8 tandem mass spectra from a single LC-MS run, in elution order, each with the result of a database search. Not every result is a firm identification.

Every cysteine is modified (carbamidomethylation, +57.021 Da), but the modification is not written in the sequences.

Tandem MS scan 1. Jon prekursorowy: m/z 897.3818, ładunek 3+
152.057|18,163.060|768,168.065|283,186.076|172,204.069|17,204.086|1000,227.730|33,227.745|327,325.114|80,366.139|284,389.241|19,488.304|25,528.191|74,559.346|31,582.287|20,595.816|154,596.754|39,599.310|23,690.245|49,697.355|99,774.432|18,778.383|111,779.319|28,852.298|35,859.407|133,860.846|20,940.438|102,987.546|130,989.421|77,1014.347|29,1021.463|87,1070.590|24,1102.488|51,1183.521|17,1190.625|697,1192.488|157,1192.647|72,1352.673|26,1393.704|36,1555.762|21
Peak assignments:
ion	m/z
y3 +IEK	389.24
y4 +V	488.30
y5 +A	559.35
y7 +NT	774.43
b6	599.31
b6-NH3	582.29
ox HexNAc-2H2O	168.07
ox HexNAc-H2O	186.08
ox HexNAc	204.09
ox HexHexNAc	366.14
ox Hex2HexNAc	528.19
Y1++	595.82
Y2++	697.36
Y3++	778.38
Y4++	859.41
Y5++	940.44
Y0	987.55
Y1	1190.63
Y2	1393.70
Y3	1555.76
Leading candidate: VN[Glycan:HexNAc2Hex8]NTAVIEK - 0.90
Explained intensity: 64%
Backbone bonds with an ion: 4 of 8
Observed mass: 2689.124 Da

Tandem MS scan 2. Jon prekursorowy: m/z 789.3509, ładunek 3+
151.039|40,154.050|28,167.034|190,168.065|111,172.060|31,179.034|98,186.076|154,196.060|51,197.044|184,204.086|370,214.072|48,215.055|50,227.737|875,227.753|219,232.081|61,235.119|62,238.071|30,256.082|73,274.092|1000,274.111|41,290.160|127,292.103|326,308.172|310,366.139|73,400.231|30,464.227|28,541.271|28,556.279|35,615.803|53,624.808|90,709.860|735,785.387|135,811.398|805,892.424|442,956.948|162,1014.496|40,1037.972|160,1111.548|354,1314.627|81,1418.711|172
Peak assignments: none made
Leading candidate: unidentified
Observed mass: 2365.031 Da

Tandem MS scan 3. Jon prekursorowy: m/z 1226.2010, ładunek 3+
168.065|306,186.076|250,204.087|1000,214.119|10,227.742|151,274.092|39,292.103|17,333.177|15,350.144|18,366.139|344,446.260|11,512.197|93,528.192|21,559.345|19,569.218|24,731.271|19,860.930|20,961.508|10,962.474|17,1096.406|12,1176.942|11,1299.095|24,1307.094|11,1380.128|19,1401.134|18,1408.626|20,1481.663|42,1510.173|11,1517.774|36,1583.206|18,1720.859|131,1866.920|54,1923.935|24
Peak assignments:
ion	m/z
y3 +EGK	333.18
y4 +I	446.26
y5 +L	559.35
b2 +NV	214.12
ox HexNAc-2H2O	168.07
ox HexNAc-H2O	186.08
ox HexNAc	204.09
ox HexHexNAc	366.14
ox HexHexNAcFuc	512.20
ox Hex2HexNAc	528.19
Y1++	860.93
Y2++	962.47
Y0	1517.77
Y1	1720.86
Y1+Fuc	1866.92
Y2	1923.94
Leading candidate: NVETNNSTVLIEGK plus an N-glycan near 2159 Da; its composition is open - 0.90
Observed mass: 3675.581 Da

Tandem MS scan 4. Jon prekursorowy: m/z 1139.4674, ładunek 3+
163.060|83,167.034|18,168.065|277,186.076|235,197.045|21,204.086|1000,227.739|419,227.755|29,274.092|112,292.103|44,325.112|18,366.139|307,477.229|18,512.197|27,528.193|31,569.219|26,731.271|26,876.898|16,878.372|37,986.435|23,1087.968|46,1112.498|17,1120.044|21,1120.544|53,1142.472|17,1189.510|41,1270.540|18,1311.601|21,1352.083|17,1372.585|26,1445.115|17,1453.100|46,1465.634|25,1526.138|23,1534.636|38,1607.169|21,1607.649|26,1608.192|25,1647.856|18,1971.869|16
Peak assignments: none made
Leading candidate: no peptide assigned
Observed mass: 3415.380 Da

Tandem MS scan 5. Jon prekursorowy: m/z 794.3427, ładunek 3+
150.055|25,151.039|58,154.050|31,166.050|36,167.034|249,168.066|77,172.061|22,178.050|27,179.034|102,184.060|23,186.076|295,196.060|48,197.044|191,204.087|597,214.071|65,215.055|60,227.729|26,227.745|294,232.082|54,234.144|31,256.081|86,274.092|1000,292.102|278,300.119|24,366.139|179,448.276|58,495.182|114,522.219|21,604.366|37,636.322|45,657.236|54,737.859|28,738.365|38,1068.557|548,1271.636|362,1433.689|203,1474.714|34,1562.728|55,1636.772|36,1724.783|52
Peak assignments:
ion	m/z
y2 +SK	234.14
y4 +TL	448.28
y6 +GV	604.37
b5	522.22
b3-H2O	300.12
ox HexNAc-2H2O	168.07
ox HexNAc-H2O	186.08
ox HexNAc	204.09
ox NeuAc-H2O	274.09
ox NeuAc	292.10
ox HexHexNAc	366.14
Y1++	636.32
ox HexHexNAcNeuAc	657.24
Y0	1068.56
Y1	1271.64
Leading candidate: DTTFGVTLSK with O-linked sugar of composition HexNAc2Hex2NeuAc2 (+1312.455 Da) (unlocalised) - 0.90
Observed mass: 2380.006 Da

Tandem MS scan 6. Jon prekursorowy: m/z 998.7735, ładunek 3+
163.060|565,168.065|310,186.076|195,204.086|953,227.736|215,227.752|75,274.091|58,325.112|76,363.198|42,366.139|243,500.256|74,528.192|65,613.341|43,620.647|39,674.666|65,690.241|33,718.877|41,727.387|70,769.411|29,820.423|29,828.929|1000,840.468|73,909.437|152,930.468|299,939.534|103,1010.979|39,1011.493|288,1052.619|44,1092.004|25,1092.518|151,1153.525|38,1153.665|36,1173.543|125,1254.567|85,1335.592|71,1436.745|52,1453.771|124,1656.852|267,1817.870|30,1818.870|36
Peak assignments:
ion	m/z
y3 +STR	363.20
y4 +H	500.26
y5 +I	613.34
y7 +NL	840.47
y8 +V	939.53
y9 +I	1052.62
y10 +T	1153.67
ox HexNAc-2H2O	168.07
ox HexNAc-H2O	186.08
ox HexNAc	204.09
ox HexHexNAc	366.14
ox Hex2HexNAc	528.19
Y2+++	620.65
Y3+++	674.67
Y0++	727.39
Y1++	828.93
Y2++	930.47
Y3++	1011.49
Y4++	1092.52
Y5++	1173.54
Y0	1453.77
Y1	1656.85
Leading candidate: GNETIVNLIHSTR, glycosylated (about 1541 Da of glycan, composition uncertain) - 0.90
Observed mass: 2993.299 Da

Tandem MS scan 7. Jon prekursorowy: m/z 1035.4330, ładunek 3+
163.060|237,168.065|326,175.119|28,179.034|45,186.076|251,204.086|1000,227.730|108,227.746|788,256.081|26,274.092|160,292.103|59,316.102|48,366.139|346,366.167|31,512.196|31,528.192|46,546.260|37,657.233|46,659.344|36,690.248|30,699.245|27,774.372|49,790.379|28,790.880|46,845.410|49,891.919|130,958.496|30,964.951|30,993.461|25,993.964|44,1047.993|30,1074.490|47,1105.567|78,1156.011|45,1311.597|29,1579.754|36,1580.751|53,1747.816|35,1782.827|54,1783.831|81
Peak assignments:
ion	m/z
y1 +R	175.12
y4 +NQE	546.26
y5 +I	659.34
y6 +D	774.37
y7 +A	845.41
y8 +L	958.50
y9 +F	1105.57
ox HexNAc-2H2O	168.07
ox HexNAc-H2O	186.08
ox HexNAc	204.09
ox HexHexNAc	366.14
ox HexHexNAcFuc	512.20
ox Hex2HexNAc	528.19
Y0++	790.38
Y1++	891.92
Y1+Fuc++	964.95
Y2++	993.46
Y3++	1074.49
Y0	1579.75
Y1	1782.83
Y0++ iso1	790.88
Y2++ iso1	993.96
Y0 iso1	1580.75
Y1 iso1	1783.83
Leading candidate: NCSIFLADINQER plus an N-glycan near 1525 Da; its composition is open - 0.90
Observed mass: 3103.277 Da

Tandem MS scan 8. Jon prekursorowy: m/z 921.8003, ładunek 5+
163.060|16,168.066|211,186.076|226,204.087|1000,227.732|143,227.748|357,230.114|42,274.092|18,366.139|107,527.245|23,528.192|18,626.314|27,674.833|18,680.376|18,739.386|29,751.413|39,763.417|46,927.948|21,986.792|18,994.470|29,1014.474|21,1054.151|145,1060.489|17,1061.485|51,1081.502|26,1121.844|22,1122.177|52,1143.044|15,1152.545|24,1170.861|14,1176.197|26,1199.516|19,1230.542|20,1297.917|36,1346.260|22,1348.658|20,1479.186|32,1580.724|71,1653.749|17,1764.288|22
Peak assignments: none made
Leading candidate: no reliable match
Observed mass: 4603.965 Da

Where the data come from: Digestion was done with trypsin. Fragmentation mode: HCD.